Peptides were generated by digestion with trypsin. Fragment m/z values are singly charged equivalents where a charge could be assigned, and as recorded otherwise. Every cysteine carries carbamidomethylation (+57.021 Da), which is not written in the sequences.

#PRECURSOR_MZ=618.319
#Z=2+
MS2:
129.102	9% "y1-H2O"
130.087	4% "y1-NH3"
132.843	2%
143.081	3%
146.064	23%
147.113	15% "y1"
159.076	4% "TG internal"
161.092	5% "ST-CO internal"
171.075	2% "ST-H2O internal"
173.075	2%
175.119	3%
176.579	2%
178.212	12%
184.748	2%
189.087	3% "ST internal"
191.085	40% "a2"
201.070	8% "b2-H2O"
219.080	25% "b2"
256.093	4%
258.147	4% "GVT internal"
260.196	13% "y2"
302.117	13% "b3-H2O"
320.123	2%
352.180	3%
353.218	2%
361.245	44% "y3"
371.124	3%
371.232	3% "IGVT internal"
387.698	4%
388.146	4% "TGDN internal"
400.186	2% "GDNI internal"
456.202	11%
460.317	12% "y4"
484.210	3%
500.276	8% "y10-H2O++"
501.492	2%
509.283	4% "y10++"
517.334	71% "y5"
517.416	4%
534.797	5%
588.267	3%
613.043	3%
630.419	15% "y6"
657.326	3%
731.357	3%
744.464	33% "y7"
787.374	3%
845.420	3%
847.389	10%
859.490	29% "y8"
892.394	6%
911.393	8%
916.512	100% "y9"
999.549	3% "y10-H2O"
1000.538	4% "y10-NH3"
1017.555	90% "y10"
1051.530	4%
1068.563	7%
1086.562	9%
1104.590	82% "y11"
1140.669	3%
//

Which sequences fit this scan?
MSTGDNIGVTLK
How sure: 0.99
Runners-up: none

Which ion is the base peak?
m/z 916.512 corresponds to y9, i.e. the last 9 residues (GDNIGVTLK), charge 1+.

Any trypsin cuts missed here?
There are none.

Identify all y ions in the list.
y1, y2, y3, y4, y5, y6, y7, y8, y9, y10 and y11.